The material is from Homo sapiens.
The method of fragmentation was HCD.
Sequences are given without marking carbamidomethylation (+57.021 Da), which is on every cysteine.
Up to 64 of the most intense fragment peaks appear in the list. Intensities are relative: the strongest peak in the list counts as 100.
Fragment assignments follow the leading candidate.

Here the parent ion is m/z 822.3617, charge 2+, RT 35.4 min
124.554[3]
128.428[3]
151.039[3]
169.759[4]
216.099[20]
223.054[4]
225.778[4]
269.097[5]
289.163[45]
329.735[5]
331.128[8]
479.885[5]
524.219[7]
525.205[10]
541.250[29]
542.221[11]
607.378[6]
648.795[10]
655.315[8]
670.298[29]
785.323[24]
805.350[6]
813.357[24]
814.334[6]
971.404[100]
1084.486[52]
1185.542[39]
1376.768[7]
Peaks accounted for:
* 289.163 = y2
* 541.250 = y4
* 670.298 = y5
* 785.323 = y6
* 971.404 = y7
* 1084.486 = y8
* 1185.542 = y9
* 216.099 = b2
* 331.128 = b3
* 524.219 = y4-NH3
* 648.795 = y10-NH3++
* 542.221 = b5-H2O
* 655.315 = b6-H2O
* 813.357 = p-H2O++
Call: TNN(+0.98)QTIWDEHDNR
Probability: 95%
Competing matches: -
Elemental formula: C67H98N22O27
Precursor error: +7.1 ppm
Matched intensity: 85%
Bond coverage: 9 of 12
Protein: Tektin-2 (TEKT2, Q9UIF3)
Taxon: Homo sapiens